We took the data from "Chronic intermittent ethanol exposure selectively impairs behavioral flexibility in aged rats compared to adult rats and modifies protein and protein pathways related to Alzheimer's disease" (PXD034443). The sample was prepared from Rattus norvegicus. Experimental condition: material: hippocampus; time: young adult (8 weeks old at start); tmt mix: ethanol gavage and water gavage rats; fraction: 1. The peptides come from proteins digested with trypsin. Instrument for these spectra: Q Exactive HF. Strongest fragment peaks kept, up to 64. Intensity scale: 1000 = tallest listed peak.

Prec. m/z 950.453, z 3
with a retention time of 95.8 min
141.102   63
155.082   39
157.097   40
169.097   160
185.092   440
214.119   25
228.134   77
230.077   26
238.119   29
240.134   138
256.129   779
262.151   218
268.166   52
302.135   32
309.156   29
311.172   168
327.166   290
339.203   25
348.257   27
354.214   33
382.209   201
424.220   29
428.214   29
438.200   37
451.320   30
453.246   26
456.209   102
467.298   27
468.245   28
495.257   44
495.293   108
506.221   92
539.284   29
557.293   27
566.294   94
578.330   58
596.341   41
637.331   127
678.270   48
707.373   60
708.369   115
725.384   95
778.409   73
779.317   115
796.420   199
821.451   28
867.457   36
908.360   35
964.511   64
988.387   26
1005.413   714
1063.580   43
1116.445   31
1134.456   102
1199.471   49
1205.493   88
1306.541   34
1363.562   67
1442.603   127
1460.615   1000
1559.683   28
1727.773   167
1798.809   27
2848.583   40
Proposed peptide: [Acetyl]-AAAAPAAAALTEAPAVPGTAEPETGDEDSR
Reliability: confident, 99%
Formula: C119H189N33O48
Calculated mass: 2848.3363 Da
Matched intensity: 85%
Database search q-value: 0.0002
Protein match: Ras GTPase-activating protein 2 (Rasa2, Q63713)
Protein positions: 2-31
Peaks accounted for: y14+ = 1460.615; b3+ = 256.129; y9+ = 1005.413; b2+ = 185.092; b4+ = 327.166; y2+ = 262.151; PAAAA internal = 382.209; AAAP internal = 311.172; y17+ = 1727.773; AP internal = 169.097; AAP internal = 240.134; b8+ = 637.331; y14-H2O+ = 1442.603; y7+ = 779.317; b9+ = 708.369; PAAAAL internal = 495.293; y10+ = 1134.456; PGTAE internal = 456.209; b7+ = 566.294; y4+ = 506.221; y11+ = 1205.493; a3+ = 228.134; y13+ = 1363.562; AP-CO internal = 141.102; PAV internal = 268.166; y6+ = 678.270; b6+ = 495.257; a2+ = 157.097; PG internal = 155.082; y8+ = 908.360; y12+ = 1306.541; TEA internal = 302.135; y10-H2O+ = 1116.445; b4-H2O+ = 309.156; b5+ = 424.220; b3-H2O+ = 238.119; y15+ = 1559.683; b10+ = 821.451; y18+ = 1798.809; y9-NH3+ = 988.387; APAV internal = 339.203; AAA internal = 214.119